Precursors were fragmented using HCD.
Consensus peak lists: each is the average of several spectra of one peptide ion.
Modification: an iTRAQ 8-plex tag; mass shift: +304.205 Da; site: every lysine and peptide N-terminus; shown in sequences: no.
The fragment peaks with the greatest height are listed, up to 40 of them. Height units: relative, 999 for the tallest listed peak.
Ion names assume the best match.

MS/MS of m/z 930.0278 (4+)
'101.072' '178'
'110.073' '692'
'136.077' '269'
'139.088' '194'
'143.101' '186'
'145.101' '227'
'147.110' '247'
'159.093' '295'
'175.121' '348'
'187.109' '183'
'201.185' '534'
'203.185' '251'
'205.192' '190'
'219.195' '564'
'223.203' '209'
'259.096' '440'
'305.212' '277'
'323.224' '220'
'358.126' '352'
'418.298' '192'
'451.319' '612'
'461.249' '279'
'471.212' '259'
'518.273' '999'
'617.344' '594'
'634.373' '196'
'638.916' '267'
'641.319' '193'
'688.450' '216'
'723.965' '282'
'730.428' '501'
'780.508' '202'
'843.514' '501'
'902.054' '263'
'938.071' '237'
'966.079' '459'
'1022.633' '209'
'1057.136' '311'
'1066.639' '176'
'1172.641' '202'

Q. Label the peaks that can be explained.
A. y1 +R at 175.121 | y4 +GQT at 461.249 | y5 +G at 518.273 | y6 +V at 617.344 | y7 +L at 730.428 | y8 +I at 843.514 | y11 +DDV at 1172.641 | b3 +SIE at 634.373 | b6^2 +PLK at 638.916 | b7^2 +V at 688.450 | b8^2 +A at 723.965 | b9^2 +L at 780.508 | b11^2 +QD at 902.054 | b13^2 +AG at 966.079 | b14^2 +L at 1022.633 | b15-H2O^2 at 1057.136 | int. SV at 187.109 | Q immonium at 101.072 | tag ion at 305.212

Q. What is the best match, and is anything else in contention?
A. SIEPLKVALQDAGLSVSDIDDVILVGGQTR
How sure: firm, 99%

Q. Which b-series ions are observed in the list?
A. b3, b6, b7, b8, b9, b11, b13 and b14.